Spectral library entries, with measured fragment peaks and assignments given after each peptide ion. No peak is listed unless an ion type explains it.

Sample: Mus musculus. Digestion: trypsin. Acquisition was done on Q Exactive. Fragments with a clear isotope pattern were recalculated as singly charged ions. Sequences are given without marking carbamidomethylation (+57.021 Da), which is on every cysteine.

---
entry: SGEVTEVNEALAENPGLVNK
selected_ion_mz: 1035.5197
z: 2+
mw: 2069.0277
data:
  145.061: 9.9  # b2
  183.113: 13.0  # int(VT-18)
  187.072: 6.7  # int(GE)
  201.124: 7.0  # int(VT)
  231.099: 5.2  # int(TE)
  244.094: 5.0  # int(NE)
  261.156: 29.5  # y2
  268.166: 11.2  # int(PGL)
  274.104: 54.7  # b3
  286.141: 8.4  # int(GEV)
  315.129: 15.1  # int(NEA)
  330.167: 10.4  # int(EVT)
  360.225: 14.3  # y3
  367.236: 17.3  # int(PGLV)
  373.173: 14.6  # b4
  481.275: 7.9  # int(PGLVN)
  585.254: 10.7  # b6-18
  603.264: 6.9  # b6
  627.384: 100.0  # y6
  741.434: 18.5  # y7
  941.501: 9.1  # y9
  1054.589: 11.1  # y10
  1368.730: 7.9  # y13
Certainty: secure, 99%

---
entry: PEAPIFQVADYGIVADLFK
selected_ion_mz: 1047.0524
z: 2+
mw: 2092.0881
data:
  147.113: 24.8  # y1
  169.097: 18.9  # int(AP)
  183.150: 59.7  # int(PI-28)
  199.109: 39.4  # a2
  211.145: 51.0  # int(PI)
  227.103: 86.9  # b2
  276.135: 22.0  # int(FQ)
  282.181: 8.6  # int(API)
  286.139: 7.5  # int(VAD)
  294.182: 26.4  # y2
  298.141: 100.0  # b3
  334.178: 4.0  # int(YGI)
  336.120: 5.0  # int(DYG)
  358.212: 14.5  # int(PIF)
  395.193: 26.2  # b4
  407.157: 4.3  # int(ADYG)
  407.267: 7.3  # y3
  480.286: 8.2  # a5
  486.272: 47.9  # int(PIFQ)
  508.279: 5.6  # b5
  522.297: 21.0  # y4
  585.344: 9.0  # int(PIFQV)
  593.330: 24.9  # y5
  655.341: 6.0  # b6
  692.399: 26.2  # y6
  784.409: 5.3  # y14-18^2
  862.506: 4.3  # y8
  1025.571: 15.0  # y9
  1140.599: 17.9  # y10
  1211.633: 41.2  # y11
  1310.698: 14.2  # y12
  1421.727: 11.9  # y13-17
Certainty: secure, 99%

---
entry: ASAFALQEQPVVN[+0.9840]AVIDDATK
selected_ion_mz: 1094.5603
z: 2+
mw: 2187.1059
data:
  157.134: 5.4  # int(AL-28)
  159.077: 6.8  # b2
  169.134: 13.8  # int(PV-28)
  185.129: 9.6  # int(AL)
  191.118: 9.1  # int(AF-28)
  197.130: 15.0  # int(PV)
  212.104: 37.7  # b3-18
  219.113: 24.3  # int(AF)
  230.114: 14.7  # b3
  240.099: 7.5  # int(QE-18)
  242.151: 21.3  # int(LQ)
  248.161: 17.2  # y2
  258.109: 22.6  # int(QE)
  286.141: 23.5  # int(VN[+0.9840]A)
  288.135: 9.7  # int(SAF-18)
  290.151: 22.1  # int(AFA)
  296.197: 17.2  # int(PVV)
  306.146: 13.3  # int(SAF)
  313.188: 8.0  # int(ALQ)
  319.199: 22.2  # y3
  325.189: 10.5  # int(QPV)
  349.188: 14.6  # a4
  359.173: 44.6  # b4-18
  368.159: 8.2  # int(QEQ-18)
  371.194: 7.5  # int(LQE)
  377.183: 29.9  # b4
  386.168: 15.9  # int(QEQ)
  411.225: 9.9  # int(PVVN[+0.9840])
  420.227: 13.1  # a5
  430.209: 21.9  # b5-18
  434.226: 35.6  # y4
  442.231: 7.8  # int(ALQE)
  448.221: 35.4  # b5
  533.310: 7.3  # a6
  543.296: 16.3  # b6-18
  549.253: 40.5  # y5
  561.302: 11.7  # b6
  581.332: 8.7  # int(PVVN[+0.9840]AV)
  662.339: 45.8  # y6
  761.409: 30.3  # y7
  818.408: 11.8  # b8
  832.442: 90.7  # y8
  929.455: 5.7  # y9-18
  947.471: 92.1  # y9
  1046.540: 31.8  # y10
  1242.662: 100.0  # y12
  1353.699: 24.0  # y13-17
Certainty: secure, 99%